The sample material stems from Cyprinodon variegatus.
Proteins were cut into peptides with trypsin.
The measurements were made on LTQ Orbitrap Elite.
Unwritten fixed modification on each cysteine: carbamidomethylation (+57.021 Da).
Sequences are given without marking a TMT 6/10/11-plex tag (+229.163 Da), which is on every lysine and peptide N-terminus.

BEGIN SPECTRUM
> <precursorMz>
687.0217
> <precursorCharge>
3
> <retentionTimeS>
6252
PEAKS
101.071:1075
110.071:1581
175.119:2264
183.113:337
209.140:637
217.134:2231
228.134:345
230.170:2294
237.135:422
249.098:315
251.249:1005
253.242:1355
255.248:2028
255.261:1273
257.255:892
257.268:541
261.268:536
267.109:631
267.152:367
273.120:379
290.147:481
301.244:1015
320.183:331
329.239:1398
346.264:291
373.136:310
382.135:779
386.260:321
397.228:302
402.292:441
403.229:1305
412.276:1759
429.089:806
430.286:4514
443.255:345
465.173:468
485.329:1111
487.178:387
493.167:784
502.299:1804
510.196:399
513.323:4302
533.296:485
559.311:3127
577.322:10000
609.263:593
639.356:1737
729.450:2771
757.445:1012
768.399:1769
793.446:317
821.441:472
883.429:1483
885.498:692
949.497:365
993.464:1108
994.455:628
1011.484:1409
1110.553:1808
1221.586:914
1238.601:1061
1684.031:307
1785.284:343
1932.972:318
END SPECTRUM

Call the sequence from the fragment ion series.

Neutral mass 2058.043 Da (precursor m/z 687.0217, 3+).

Reading the y ions from the C-terminus, with water plus a proton (19.018) as the start:
y1 175.119: +156.101 = R
y2 290.147: +115.028 = D
y3 403.229: +113.082 = L/I
y4 502.299: +99.070 = V
y5 639.356: +137.057 = H
y6 768.399: +129.043 = E
y7 883.429: +115.030 = D
y8 1011.484: +128.055 = Q
y9 1110.553: +99.069 = V
y10 1238.601: +128.048 = Q
Subtracting the last y ion from MH+: 820.45 = a stretch of undetermined residues

b ladder from the N-terminus, baseline proton = 1.007:
b1 329.239: +328.232 = V with the terminal +229.16
b2 430.286: +101.047 = T
b3 577.322: +147.036 = M(+15.99)
b5 821.441: +244.119 = tentatively F + P, or L/I + M, order unknown
b6 949.497: +128.056 = Q

Result: VTM(ox)[244.119]QVQDEHVLDR, incomplete where a mass is shown. Read L as L or I.

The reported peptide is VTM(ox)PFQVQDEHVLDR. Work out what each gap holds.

The gap of 244.119 is PF, calculated 244.121.
Whole peptide: calculated 2058.041 Da, measured 2058.043.

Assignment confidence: 0.99
Peaks accounted for: {"577.322": "b3", "430.286": "b2", "513.323": "b3-64", "559.311": "b3-18", "230.170": "cleaved tag", "175.119": "y1", "1110.553": "y9", "502.299": "y4", "768.399": "y6", "412.276": "b2-18", "639.356": "y5", "110.071": "immonium H", "883.429": "y7", "1011.484": "y8", "329.239": "b1", "403.229": "y3", "101.071": "immonium Q", "1238.601": "y10", "301.244": "a1", "757.445": "b5-64", "1221.586": "y10-17", "382.135": "internal DEH", "885.498": "b6-64", "209.140": "internal HV-28", "267.109": "internal EH", "994.455": "y8-17", "290.147": "y2", "821.441": "b5", "402.292": "a2", "237.135": "internal HV", "510.196": "internal QDEH", "273.120": "y2-17", "949.497": "b6", "228.134": "internal QV", "320.183": "y5^2+", "793.446": "a5", "249.098": "internal EH-18", "373.136": "internal QDE"}